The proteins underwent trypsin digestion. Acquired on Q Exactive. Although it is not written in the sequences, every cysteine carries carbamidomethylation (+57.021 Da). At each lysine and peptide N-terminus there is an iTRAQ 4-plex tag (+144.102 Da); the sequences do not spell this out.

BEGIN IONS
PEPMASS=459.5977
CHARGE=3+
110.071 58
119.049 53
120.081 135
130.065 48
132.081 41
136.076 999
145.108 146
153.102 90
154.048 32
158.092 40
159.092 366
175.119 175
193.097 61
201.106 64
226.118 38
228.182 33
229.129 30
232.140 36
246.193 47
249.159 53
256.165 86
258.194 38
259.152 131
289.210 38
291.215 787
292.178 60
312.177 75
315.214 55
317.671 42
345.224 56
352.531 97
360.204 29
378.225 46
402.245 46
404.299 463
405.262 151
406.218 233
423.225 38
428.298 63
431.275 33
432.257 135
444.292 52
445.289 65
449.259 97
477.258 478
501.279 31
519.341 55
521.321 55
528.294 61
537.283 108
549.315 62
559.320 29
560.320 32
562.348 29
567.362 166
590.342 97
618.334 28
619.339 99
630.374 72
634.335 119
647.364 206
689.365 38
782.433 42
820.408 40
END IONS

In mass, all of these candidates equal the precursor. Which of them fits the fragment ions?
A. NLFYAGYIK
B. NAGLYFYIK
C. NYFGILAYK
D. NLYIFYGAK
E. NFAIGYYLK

The answer is E. The b and y ions that match come to 4 for A, 4 for B, 2 for C, 2 for D and 8 for E.

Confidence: almost certain, 99%
Assigned peaks: 291.215 y1; 404.299 y2; 567.362 y3; 259.152 b1; 406.218 b2; 477.258 b3; 590.342 b4; 647.364 b5; 378.225 a2; 449.259 a3; 562.348 a4; 120.081 immonium F; 136.076 immonium Y; 145.108 tag ion